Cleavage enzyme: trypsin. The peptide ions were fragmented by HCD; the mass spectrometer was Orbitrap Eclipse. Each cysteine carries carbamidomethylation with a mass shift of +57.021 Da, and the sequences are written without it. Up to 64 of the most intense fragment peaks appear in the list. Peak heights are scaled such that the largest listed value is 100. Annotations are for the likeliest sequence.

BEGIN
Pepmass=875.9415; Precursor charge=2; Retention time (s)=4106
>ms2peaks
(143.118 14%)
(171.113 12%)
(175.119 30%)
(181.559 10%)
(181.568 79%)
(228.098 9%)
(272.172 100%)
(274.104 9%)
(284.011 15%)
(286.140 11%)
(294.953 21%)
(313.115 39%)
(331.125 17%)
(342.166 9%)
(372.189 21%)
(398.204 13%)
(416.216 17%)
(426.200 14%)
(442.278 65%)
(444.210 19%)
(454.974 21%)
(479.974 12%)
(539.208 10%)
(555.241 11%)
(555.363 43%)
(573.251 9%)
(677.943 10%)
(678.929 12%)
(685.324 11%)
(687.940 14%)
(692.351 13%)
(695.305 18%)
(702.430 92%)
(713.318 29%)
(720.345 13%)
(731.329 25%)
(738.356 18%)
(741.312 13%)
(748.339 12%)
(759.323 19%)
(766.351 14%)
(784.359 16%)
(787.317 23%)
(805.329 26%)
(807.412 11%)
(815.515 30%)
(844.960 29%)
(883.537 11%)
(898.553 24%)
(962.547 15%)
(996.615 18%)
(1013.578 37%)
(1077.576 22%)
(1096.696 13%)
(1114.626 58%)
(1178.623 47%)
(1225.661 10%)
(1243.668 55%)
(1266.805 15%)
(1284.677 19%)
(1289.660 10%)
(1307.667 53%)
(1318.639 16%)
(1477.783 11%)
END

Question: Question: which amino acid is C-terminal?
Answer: It is arginine (R).

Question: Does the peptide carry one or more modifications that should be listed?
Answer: Yes, the peptide has oxidation on M9 and acetylation on K13.

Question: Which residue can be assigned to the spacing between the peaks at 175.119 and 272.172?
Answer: That is a gap of 97.053, so it matches proline (P) (residue mass 97.053).

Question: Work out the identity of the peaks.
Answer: 143.118 is K(ac) immonium; 171.113 is internal-GL; 175.119 is y_1; 272.172 is y_2; 274.104 is b_3; 313.115 is b_4-H2O; 331.125 is b_4; 416.216 is a_5; 426.200 is b_5-H2O; 442.278 is y_3; 444.210 is b_5; 555.241 is b_6-H2O; 555.363 is y_4; 573.251 is b_6; 702.430 is y_5; 815.515 is y_6; 898.553 is y_7-CH4SO; 962.547 is y_7; 1013.578 is y_8-CH4SO; 1077.576 is y_8; 1114.626 is y_9-CH4SO; 1178.623 is y_9; 1243.668 is y_10-CH4SO; 1289.660 is y_10-H2O; 1307.667 is y_10; 1477.783 is y_12

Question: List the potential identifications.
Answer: DGTGLETDM[Oxidation]IFLK[Acetyl]PR
Conf.: confident

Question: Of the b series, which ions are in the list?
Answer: b3, b4, b5 and b6.

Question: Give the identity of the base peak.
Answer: The signal at m/z 272.172 is annotated y_2: the last 2 residues (PR), charge 1+.

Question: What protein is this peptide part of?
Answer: Nuclear polyadenylated RNA-binding protein 3 (NAB3, P38996), residues 476 to 490.